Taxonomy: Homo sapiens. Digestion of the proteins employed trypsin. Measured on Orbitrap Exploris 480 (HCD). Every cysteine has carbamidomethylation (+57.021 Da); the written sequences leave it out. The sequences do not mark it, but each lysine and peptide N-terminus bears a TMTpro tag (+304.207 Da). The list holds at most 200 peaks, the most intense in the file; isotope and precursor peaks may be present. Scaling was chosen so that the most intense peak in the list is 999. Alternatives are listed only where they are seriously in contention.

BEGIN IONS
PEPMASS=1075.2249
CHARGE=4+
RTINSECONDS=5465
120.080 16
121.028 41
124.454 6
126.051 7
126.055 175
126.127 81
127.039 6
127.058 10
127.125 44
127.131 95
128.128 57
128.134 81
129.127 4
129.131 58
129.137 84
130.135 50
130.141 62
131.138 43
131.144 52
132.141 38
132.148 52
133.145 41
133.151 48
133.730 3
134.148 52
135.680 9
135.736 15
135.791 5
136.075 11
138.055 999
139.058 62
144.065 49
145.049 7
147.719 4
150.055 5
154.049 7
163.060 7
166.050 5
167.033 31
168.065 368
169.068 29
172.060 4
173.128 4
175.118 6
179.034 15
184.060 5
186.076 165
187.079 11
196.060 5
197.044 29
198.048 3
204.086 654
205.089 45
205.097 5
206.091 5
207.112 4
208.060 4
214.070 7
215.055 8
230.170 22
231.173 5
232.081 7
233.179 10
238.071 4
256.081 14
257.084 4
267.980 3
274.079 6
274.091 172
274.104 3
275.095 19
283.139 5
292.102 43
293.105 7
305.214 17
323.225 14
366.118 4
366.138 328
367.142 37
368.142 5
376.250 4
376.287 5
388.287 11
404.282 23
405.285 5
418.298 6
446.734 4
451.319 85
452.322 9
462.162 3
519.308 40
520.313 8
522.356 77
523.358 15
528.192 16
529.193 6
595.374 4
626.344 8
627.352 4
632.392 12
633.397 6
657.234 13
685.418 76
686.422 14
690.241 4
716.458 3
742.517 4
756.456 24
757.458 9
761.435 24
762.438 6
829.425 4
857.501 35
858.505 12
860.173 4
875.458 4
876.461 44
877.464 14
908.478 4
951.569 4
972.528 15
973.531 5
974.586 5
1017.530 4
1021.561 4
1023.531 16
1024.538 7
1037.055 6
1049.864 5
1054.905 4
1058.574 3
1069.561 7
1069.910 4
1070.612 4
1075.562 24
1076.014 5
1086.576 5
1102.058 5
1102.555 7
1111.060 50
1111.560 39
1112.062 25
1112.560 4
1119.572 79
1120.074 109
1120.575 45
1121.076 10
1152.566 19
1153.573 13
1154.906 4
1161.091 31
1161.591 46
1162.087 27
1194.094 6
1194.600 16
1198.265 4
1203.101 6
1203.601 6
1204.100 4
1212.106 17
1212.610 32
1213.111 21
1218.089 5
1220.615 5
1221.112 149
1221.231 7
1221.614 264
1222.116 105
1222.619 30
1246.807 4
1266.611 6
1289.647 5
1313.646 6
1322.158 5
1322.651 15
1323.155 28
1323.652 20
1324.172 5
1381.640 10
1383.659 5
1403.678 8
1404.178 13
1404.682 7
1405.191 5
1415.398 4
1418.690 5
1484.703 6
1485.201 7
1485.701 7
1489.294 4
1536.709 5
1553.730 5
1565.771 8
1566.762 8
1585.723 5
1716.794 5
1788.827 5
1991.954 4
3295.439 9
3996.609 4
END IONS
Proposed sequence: none found
Observed mass: 4296.870 Da